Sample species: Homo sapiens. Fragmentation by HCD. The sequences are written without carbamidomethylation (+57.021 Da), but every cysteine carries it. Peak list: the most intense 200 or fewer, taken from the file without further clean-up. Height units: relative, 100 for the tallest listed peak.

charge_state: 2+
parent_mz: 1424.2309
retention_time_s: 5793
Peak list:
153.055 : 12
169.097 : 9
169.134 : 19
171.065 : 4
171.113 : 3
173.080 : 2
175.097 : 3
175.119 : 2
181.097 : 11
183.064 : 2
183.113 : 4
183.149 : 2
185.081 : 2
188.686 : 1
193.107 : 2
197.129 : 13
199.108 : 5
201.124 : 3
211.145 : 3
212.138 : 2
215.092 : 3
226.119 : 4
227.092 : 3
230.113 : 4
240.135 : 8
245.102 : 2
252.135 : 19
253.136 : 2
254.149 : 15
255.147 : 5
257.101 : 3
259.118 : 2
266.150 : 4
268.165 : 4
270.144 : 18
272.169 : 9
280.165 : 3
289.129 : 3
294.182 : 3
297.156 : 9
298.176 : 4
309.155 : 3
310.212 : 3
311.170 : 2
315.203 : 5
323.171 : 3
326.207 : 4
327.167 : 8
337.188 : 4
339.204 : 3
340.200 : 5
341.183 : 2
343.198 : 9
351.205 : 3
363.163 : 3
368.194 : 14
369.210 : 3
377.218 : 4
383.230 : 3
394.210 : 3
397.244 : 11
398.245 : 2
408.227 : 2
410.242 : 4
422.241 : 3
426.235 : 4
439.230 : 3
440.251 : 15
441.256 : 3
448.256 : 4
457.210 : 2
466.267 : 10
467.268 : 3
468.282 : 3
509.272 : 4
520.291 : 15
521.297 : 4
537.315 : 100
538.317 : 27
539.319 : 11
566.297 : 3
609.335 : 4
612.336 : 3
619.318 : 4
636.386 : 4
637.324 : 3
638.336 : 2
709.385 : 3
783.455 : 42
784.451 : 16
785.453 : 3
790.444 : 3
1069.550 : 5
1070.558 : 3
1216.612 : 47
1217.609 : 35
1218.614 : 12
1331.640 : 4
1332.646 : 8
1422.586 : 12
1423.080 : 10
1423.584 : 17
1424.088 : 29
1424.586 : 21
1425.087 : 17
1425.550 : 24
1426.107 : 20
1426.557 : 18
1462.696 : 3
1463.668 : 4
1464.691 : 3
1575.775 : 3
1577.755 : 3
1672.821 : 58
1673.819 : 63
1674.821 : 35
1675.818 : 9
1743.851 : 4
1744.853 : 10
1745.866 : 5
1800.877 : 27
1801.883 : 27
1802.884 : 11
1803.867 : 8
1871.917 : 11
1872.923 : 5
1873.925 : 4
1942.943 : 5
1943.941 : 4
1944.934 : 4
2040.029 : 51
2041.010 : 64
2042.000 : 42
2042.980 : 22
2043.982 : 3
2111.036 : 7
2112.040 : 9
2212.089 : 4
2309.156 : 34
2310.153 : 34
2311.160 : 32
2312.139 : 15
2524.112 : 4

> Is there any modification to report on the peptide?
The answer is no.

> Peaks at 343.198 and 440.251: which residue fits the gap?
Gap: 97.053 | Match: proline (P) | Residue mass: 97.053

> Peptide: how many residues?
Residues: 29.

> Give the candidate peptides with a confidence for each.
LSAAPVPTAPAAGAPLMDFGNDFVPPAPR
Certainty: high, 99%

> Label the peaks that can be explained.
y1 175.119, y2 272.169, y5 537.315, y6 636.386, y7 783.455, y10 1069.550, y11 1216.612, y12 1331.640, y13 1462.696, y14 1575.775, y15 1672.821, y16 1743.851, y17 1800.877, y18 1871.917, y19 1942.943, y20 2040.029, y21 2111.036, y23 2309.156, b2 201.124, b4 343.198, b5 440.251, b23 2212.089, y2-NH3 255.147, y5-NH3 520.291, b2-H2O 183.113, b3-H2O 254.149, b5-H2O 422.241, b9-H2O 790.444, a4 315.203, int AP 169.097, int PV-CO 169.134, int PT-CO 171.113, int PT-H2O 181.097, int PL-CO 183.149, int PV 197.129, int PT 199.108, int PL 211.145, int GAP 226.119, int SAA 230.113, int AAP 240.135, int PTA-H2O 252.135, int PPA 266.150, int APV 268.165, int PTA 270.144, int VPT-H2O 280.165, int PVP 294.182, int PAAG 297.156, int VPT 298.176, int APAA 311.170, int SAAP 327.167, int AAPV 339.204, int TAPA 341.183, int PAAGA 368.194, int PLMD 457.210, int PVPTA 466.267, int PTAPAA 509.272, int PTA-H2O iso1 253.136, b5 iso1 441.256, int PVPTA iso1 467.268, y5-NH3 iso1 521.297, y5 iso1 538.317, y5 iso2 539.319, y10 iso1 1070.558, y11 iso1 1217.609, y11 iso2 1218.614, y15 iso1 1673.819, y15 iso2 1674.821, y15 iso3 1675.818, y17 iso1 1801.883, y17 iso2 1802.884, y18 iso1 1872.923, y18 iso2 1873.925, y19 iso1 1943.941, y19 iso2 1944.934, y21 iso1 2112.040, y23 iso1 2310.153, y23 iso2 2311.160

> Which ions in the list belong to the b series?
b2, b4, b5 and b23.

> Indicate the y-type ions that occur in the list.
y1, y2, y5, y6, y7, y10, y11, y12, y13, y14, y15, y16, y17, y18, y19, y20, y21 and y23.

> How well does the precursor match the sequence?
The mass error is +1.7 ppm, as the calculated m/z is 1424.2285.